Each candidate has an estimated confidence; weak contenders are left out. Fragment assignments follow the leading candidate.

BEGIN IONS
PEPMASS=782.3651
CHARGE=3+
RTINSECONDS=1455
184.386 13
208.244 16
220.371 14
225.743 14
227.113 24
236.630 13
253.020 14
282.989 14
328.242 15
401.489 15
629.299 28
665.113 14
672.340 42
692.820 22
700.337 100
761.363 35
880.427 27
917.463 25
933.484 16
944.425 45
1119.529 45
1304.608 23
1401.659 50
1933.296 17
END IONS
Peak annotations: 917.463: y7, 1119.529: y9 +SD, 1304.608: y11 +GQ, 1401.659: y12 +P, 629.299: b7, 700.337: b8 +A, 944.425: b10 +PM[+15.9949], 692.820: y12-NH3++, 227.113: b2-NH3, 880.427: b10-CH4SO, 672.340: a8
Candidate: SRPSGGSAPM[+15.9949]PGQSDEDEQIRK
Reliability: very likely
PTMs: oxidation on M10
Molecular formula: C93H153N31O38S
Calculated monoisotopic mass: 2344.0714 Da
Precursor error: +0.9 ppm
Explained intensity: 67%
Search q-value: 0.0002
Source protein: Cell division protein FtsZ (ftsZ, Q8KGD8)
Organism: Chlorobaculum tepidum
Measured neutral mass: 2344.073 Da
Residues whose order the peaks leave open: S1-S7, P9-M10, G12-Q13, S14-D15, E16-K22

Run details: The sample comes from Chlorobaculum tepidum TLS. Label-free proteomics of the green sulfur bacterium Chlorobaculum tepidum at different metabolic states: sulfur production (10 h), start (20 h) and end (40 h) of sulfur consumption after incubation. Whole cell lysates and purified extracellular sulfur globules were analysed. Experimental condition: material: extracellular sulfur globules; time: 20 hours post incubation. Cleavage enzyme: trypsin. Fragmentation technique: HCD.